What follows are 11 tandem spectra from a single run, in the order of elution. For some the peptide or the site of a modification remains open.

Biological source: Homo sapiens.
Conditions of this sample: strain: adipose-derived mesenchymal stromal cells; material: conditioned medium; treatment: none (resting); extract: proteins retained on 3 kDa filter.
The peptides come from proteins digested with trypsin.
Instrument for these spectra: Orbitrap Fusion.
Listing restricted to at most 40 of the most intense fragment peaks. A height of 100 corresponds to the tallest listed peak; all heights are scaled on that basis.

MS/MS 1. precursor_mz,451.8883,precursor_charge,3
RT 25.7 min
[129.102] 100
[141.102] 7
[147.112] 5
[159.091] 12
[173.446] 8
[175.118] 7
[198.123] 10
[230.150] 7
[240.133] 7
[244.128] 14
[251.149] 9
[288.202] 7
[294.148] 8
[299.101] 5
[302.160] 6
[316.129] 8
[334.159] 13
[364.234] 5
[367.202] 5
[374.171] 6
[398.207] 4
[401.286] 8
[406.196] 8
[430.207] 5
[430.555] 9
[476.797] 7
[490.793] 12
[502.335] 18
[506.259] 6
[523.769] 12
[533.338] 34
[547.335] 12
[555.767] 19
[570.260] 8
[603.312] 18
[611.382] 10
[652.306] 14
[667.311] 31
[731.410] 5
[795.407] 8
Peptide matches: {"GK[+58.0055]WEKPFEM[+15.9949]K": "75%"}
Matched peaks:
129.102 y1-18
667.311 y5
555.767 y8^2
603.312 y5-64
244.128 b2
334.159 y5^2
523.769 y8-64^2
159.091 W immonium
430.555 prec-64^3
294.148 y2
795.407 y6
570.260 y4
230.150 y2-64
302.160 y5-64^2
506.259 y4-64
374.171 int PFE
731.410 y6-64
147.112 y1
430.207 b3
398.207 y6^2

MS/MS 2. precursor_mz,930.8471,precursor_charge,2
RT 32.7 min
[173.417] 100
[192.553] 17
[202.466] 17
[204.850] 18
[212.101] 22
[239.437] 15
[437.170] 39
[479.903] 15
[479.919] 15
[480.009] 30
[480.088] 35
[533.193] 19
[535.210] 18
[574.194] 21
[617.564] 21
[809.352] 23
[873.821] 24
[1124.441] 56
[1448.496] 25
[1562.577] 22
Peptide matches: {"NPSNC[+58.0055]YGEESN[+0.9840]AVC[+58.0055]EK": "80%"}
Matched peaks:
1124.441 y10
437.170 y3
1448.496 y12
873.821 y15^2
212.101 b2
1562.577 y13
574.194 b5

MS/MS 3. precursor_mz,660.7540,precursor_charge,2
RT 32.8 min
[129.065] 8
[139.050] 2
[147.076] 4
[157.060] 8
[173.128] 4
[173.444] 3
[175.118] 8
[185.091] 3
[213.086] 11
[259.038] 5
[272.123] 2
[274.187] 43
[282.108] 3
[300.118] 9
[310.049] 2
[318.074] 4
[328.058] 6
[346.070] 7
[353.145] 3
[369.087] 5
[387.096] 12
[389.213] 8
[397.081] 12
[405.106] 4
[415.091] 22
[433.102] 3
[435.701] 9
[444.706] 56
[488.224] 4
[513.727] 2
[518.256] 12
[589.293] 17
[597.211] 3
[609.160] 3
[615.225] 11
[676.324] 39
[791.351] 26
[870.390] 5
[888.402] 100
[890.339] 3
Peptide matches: {"C[+58.0055]D[-18.0106]SSPDSAEDVR": "85%"}
Stretches of unproven order: C1-D2
Matched peaks:
888.402 y8
444.706 y8^2
274.187 y2
676.324 y6
791.351 y7
415.091 b4-18
589.293 y5
518.256 y4
615.225 int PDSAED
213.086 int PD
300.118 int SPD
435.701 y8-18^2
175.118 y1
389.213 y3
346.070 b3
328.058 b3-18
870.390 y8-18
259.038 b2
405.106 a4
488.224 y9^2
318.074 a3
433.102 b4
282.108 int SPD-18
185.091 int SP
272.123 int SSP

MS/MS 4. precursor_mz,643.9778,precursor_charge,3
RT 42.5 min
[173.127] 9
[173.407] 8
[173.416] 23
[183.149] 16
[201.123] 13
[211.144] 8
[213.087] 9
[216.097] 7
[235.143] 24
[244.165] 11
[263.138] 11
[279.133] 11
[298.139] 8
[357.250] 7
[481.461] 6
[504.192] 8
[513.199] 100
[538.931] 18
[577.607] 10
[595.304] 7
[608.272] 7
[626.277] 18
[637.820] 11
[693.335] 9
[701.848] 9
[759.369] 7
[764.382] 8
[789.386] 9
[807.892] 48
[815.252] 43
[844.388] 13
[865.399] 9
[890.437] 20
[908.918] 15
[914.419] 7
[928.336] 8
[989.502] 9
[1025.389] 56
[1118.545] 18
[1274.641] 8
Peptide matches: {"LSDPDQGVEVTGHFETAK": "99%"}
Protein: Inter-alpha-trypsin inhibitor heavy chain H4 (ITIH4, Q3T052)
Protein positions: 746-763
Stretches of unproven order: G7-V8, G12-H13, F14-K18
Matched peaks:
807.892 y15^2
890.437 y8
1118.545 y10
626.277 int PDQGVE
538.931 y15^3
908.918 y17^2
201.123 b2
637.820 y12^2
173.127 a2
789.386 y7
989.502 y9
865.399 y16^2
693.335 y13-17^2
701.848 y13^2
1274.641 y12
298.139 b3-18
759.369 y14^2
595.304 y5

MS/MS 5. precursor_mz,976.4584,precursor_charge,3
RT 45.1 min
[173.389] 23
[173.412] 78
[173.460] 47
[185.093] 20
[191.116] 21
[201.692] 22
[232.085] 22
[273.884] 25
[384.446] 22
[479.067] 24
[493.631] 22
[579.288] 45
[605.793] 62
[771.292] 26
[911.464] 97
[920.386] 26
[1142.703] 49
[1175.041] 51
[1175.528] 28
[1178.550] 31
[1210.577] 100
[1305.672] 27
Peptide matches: {"GPPGAAGAP[+15.9949]GPQGFQGPAGEP[+15.9949]GEPGQTGPAGAR": "35%"}
Matched peaks:
1210.577 y13
911.464 y10
605.793 y13^2
1175.041 y25^2
579.288 b8
1178.550 b14
185.093 int AP[+15.9949]

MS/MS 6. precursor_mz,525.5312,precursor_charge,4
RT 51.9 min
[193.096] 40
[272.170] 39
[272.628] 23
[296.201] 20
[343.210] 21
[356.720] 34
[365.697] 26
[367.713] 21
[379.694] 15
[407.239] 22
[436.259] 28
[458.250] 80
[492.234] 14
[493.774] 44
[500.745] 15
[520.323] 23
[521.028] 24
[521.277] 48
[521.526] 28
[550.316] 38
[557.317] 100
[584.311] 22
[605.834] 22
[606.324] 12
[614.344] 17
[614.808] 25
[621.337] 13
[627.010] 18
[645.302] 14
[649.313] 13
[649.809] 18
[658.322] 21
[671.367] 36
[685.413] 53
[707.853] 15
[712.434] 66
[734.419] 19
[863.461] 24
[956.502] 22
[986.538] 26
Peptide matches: {"GYK[+58.0055]HTLNQIDSVKVWPR": "70%"}
Matched peaks:
557.317 y4
458.250 y3
685.413 y5
521.277 prec-17^4
493.774 y8^2
193.096 a2
272.170 y2
550.316 y9^2
671.367 y11^2
521.526 prec-17^4 isotope
436.259 y7^2
986.538 y8
521.028 prec-18^4
272.628 b4^2
605.834 y10-17^2
658.322 b11^2
343.210 y5^2
649.809 b11-17^2
627.010 y15^3
614.344 y10^2
500.745 b8^2
707.853 b12^2
379.694 b6^2
645.302 b5
492.234 b8-17^2
649.313 b11-18^2

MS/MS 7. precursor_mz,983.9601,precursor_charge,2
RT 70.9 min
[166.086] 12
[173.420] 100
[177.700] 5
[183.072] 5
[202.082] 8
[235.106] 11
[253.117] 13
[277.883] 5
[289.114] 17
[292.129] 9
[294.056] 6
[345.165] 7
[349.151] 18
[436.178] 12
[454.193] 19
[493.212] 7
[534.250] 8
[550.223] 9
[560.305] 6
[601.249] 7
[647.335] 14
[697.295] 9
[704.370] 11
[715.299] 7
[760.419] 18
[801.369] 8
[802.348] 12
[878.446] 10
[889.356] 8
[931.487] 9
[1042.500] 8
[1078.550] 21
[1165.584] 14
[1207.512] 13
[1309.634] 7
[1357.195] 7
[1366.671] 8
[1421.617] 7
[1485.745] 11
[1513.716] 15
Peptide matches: {"ISSSKGSLGGGFSSGGFSGGSF": "99%"}
Protein: Keratin, type I cytoskeletal 10 (KRT10, P13645)
Protein positions: 36-57
Stretches of unproven order: I1-G6, S18-G20
Matched peaks:
1078.550 b12
454.193 y5
760.419 b8
349.151 y4-18
289.114 int SSGG
1513.716 b17
1165.584 b13
647.335 b7
253.117 y2
1207.512 y14
802.348 y9
166.086 y1
436.178 y5-18
235.106 y2-18
697.295 y8-18
931.487 b11
292.129 y3-18
202.082 int SGG
889.356 y10
1366.671 b16
1309.634 b15
715.299 y8
560.305 b6

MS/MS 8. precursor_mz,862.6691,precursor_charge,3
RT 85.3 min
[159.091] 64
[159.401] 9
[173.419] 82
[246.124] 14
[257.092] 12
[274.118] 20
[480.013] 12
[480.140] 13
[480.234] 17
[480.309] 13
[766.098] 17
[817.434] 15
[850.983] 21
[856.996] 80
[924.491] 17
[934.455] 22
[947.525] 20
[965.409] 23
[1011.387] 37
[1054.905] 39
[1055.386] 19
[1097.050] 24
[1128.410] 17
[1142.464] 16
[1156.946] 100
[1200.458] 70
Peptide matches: {"WSGFSGGAIEC[+58.0055]ETAENTEEC[+58.0055]IAK with a calcium ion in place of two protons (+37.947 Da); the site is not settled": "40%"}
Matched peaks:
1156.946 y21^2
856.996 prec-17^3
1200.458 y22^2
159.091 W immonium
1054.905 y19^2
1011.387 y18^2
965.409 y8
274.118 b2
246.124 a2

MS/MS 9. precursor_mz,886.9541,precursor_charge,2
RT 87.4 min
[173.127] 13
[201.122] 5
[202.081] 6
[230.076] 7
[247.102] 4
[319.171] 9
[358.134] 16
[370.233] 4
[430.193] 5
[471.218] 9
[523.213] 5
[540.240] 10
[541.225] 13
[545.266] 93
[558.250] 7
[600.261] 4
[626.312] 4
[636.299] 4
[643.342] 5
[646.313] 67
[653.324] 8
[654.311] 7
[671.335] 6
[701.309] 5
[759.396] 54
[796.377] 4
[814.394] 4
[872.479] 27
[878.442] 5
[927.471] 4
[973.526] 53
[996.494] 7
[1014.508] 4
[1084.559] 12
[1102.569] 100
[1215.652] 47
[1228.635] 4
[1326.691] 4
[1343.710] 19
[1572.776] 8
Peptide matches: {"SLN[+0.9840]NQIETLLTPEGSR": "70%", "SLNN[+0.9840]QIETLLTPEGSR": "30%"}
Positional isomers that this scan does not fully resolve.
Protein: Collagen alpha-2(I) chain (COL1A2, P08123)
Protein positions: 1141-1156
Matched peaks (best match):
1102.569 y10
545.266 y5
646.313 y6
759.396 y7
973.526 y9
1215.652 y11
872.479 y8
1343.710 y12
358.134 int N[+0.9840]NQ
541.225 b5-17
173.127 a2
1084.559 y10-18
540.240 b5-18
319.171 y3
471.218 int LN[+0.9840]NQ
653.324 b6-18
1572.776 y14
558.250 b5
230.076 int N[+0.9840]N
654.311 b6-17
996.494 b9-18
671.335 b6
202.081 int N[+0.9840]N-28
430.193 b4
201.122 b2
878.442 prec-17^2
643.342 a6
1326.691 y12-17
1014.508 b9
1228.635 b11

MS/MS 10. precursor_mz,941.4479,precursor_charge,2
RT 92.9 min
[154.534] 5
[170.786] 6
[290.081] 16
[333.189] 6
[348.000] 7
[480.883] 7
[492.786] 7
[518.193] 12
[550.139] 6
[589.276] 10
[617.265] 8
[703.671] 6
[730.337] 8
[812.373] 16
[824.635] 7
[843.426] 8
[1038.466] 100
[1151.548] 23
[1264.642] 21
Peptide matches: {"C[+58.0055]QLDVLLPEPNC[+58.0055]PAPR isolated at M+1": "90%"}
Protein: CCN family member 3 (CCN3, P48745)
Protein positions: 144-159
Stretches of unproven order: C1-Q2, L3-D4, P8-E9, P10-R16
Matched peaks:
1038.466 y9
1151.548 y10
1264.642 y11
812.373 y7
290.081 b2
518.193 b4
617.265 b5
730.337 b6
843.426 b7

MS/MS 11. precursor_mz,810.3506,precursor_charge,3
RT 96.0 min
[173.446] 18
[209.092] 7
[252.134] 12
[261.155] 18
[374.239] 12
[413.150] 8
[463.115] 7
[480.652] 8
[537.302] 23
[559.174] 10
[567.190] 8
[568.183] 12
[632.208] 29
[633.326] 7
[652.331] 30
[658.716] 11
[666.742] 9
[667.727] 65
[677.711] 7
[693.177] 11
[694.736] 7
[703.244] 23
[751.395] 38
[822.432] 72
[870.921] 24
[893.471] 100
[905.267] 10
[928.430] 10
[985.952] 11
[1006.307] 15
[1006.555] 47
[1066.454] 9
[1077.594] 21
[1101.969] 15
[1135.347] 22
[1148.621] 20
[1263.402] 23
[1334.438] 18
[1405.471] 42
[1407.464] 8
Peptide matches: {"EPAC[+58.0055]DDPDTEQAALAAVDYINK and a sodium ion in place of a proton (+21.982 Da), position not fixed by the fragments": "90%"}
Protein: Alpha-2-HS-glycoprotein (AHSG, P12763)
Protein positions: 29-50
Matched peaks:
893.471 y8
822.432 y7
1006.555 y9
1405.471 b13-18
751.395 y6
652.331 y5
870.921 y16^2
1263.402 b11-18
537.302 y4
1135.347 b10-18
1077.594 y10
1148.621 y11
1334.438 b12-18
261.155 y2
1006.307 b9-18
1101.969 y20^2
374.239 y3
985.952 y18^2
928.430 y17^2
1066.454 y19^2
209.092 b2-18
463.115 int AC[+58.0055]DD